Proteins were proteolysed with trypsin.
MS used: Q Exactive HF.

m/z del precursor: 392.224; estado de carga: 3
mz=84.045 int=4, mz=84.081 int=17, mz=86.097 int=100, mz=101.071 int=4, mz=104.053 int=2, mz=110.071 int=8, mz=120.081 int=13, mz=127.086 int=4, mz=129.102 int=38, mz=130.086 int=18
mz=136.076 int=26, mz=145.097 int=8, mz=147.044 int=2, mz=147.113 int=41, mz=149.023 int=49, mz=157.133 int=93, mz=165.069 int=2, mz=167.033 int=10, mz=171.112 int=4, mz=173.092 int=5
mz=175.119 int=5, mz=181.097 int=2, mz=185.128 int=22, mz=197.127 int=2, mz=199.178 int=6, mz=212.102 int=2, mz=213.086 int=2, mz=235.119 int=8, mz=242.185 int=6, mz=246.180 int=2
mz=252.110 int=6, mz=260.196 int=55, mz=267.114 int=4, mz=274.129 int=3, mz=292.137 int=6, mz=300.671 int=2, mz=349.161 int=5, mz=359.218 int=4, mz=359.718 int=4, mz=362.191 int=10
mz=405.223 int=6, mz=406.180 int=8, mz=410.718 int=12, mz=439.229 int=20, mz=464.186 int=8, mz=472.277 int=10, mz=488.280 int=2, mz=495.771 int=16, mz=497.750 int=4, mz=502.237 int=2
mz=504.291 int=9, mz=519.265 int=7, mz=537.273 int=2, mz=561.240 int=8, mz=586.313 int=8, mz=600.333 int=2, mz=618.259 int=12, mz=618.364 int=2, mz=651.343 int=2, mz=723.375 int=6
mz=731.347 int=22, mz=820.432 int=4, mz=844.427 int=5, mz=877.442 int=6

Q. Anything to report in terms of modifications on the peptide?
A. Nope.

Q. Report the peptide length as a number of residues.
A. A total of 11 residues.

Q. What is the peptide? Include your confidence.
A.
1) ALIGPHNPDLK (0.99)

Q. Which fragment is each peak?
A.
- y1, 147.113
- y2, 260.196
- y4, 472.277
- y5, 586.313
- y6, 723.375
- y6 2+, 362.191
- y7, 820.432
- y7 2+, 410.718
- y8, 877.442
- y8 2+, 439.229
- y9 2+, 495.771
- b2, 185.128
- y1-H2O, 129.102
- y1-NH3, 130.086
- y2-H2O, 242.185
- a2, 157.133
- internal IG, 171.112
- internal NP, 212.102
- internal PD, 213.086
- internal PH, 235.119
- internal HN, 252.110
- internal PHN, 349.161
- internal IGPH, 405.223
- internal GPHN, 406.180
- internal HNPD, 464.186
- internal PHNPD, 561.240
- immonium K-NH3, 84.081
- immonium L/I, 86.097
- immonium H, 110.071

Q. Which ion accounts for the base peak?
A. mz=86.097; ion=immonium L/I; description=the immonium ion of leucine or isoleucine